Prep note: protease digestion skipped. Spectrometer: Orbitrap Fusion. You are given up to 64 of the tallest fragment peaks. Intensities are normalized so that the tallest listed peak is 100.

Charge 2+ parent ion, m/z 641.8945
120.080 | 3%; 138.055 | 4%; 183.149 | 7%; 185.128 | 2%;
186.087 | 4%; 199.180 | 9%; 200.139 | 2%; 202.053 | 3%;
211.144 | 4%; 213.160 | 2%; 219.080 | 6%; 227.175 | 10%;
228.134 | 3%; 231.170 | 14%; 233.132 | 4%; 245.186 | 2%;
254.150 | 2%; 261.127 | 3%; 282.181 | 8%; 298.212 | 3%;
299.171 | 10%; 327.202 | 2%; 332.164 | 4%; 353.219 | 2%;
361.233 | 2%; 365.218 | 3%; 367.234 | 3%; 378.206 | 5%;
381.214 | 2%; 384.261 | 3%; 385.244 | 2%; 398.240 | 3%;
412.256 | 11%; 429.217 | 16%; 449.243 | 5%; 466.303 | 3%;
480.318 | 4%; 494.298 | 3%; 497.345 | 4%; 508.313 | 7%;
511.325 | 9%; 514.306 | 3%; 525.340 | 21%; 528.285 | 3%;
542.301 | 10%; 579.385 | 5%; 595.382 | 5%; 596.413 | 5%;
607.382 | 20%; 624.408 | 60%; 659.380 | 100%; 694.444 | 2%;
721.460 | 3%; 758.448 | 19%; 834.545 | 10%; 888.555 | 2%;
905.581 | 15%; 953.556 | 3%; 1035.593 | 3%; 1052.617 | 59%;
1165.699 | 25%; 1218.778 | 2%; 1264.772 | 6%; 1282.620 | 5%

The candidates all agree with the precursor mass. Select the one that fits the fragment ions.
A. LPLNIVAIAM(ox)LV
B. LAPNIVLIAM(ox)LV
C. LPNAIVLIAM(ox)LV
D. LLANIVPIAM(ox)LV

Pick D, LLANIVPIAM(ox)LV.

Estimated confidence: 99%
Fragment annotation:
y2 231.170
y3 378.206
y4 449.243
y6 659.380
y7 758.448
b2 227.175
b3 298.212
b4 412.256
b5 525.340
b6 624.408
b7 721.460
b8 834.545
b9 905.581
b10 1052.617
b11 1165.699
y2-18 213.160
y4-64 385.244
y6-64 595.382
b5-17 508.313
b6-17 607.382
b9-17 888.555
b10-17 1035.593
a2 199.180
a4 384.261
a5 497.345
a6 596.413
internal PI-28 183.149
internal LA 185.128
internal AN 186.087
internal NI-28 200.139
internal PI 211.144
internal AM(ox) 219.080
internal NI 228.134
internal M(ox)L-28 233.132
internal M(ox)L 261.127
internal PIA 282.181
internal LAN 299.171
internal NIV 327.202
internal IAM(ox) 332.164
internal ANIV 398.240
internal PIAM(ox) 429.217
internal PIAM(ox)L 542.301